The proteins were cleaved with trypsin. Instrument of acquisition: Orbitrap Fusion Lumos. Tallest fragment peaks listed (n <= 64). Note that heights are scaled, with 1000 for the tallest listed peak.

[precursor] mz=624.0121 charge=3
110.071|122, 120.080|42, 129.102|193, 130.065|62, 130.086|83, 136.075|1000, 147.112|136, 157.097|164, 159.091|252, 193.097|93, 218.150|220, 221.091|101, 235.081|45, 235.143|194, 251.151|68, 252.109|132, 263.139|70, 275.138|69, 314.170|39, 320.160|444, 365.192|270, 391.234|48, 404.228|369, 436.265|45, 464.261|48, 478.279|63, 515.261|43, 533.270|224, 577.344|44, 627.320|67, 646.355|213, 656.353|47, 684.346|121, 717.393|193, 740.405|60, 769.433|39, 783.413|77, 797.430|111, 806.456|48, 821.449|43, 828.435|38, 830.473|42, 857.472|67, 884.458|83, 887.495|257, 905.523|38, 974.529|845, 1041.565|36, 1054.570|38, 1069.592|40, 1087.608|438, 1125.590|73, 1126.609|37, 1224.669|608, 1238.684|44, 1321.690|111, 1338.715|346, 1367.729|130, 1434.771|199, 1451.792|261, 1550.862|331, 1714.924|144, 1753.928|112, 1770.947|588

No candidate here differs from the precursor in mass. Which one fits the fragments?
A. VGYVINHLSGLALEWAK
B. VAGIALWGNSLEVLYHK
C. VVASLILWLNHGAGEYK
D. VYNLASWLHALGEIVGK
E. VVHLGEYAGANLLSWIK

The answer is A, VGYVINHLSGLALEWAK. The matched b and y ions number 19 for A, 2 for B, 2 for C, 3 for D and 2 for E.

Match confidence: very strong
Peak annotations: 110.071 = immonium H; 129.102 = a2; 130.086 = y1-NH3; 136.075 = immonium Y; 147.112 = y1; 157.097 = b2; 159.091 = immonium W; 193.097 = internal GY-CO; 218.150 = y2; 221.091 = internal GY; 235.143 = internal YV-CO; 251.151 = internal HL; 252.109 = internal NH; 263.139 = internal YV; 314.170 = internal ALE; 320.160 = b3; 365.192 = internal INH; 404.228 = y3; 464.261 = internal VINH; 478.279 = internal INHL; 515.261 = y4-H2O; 533.270 = y4; 646.355 = b6; 717.393 = y6; 783.413 = b7; 830.473 = y7; 857.472 = y15++; 887.495 = y8; 974.529 = y9; 1069.592 = y10-H2O; 1087.608 = y10; 1224.669 = b12; 1321.690 = y12-NH3; 1338.715 = y12; 1434.771 = y13-NH3; 1451.792 = y13; 1550.862 = y14; 1753.928 = y16-NH3; 1770.947 = y16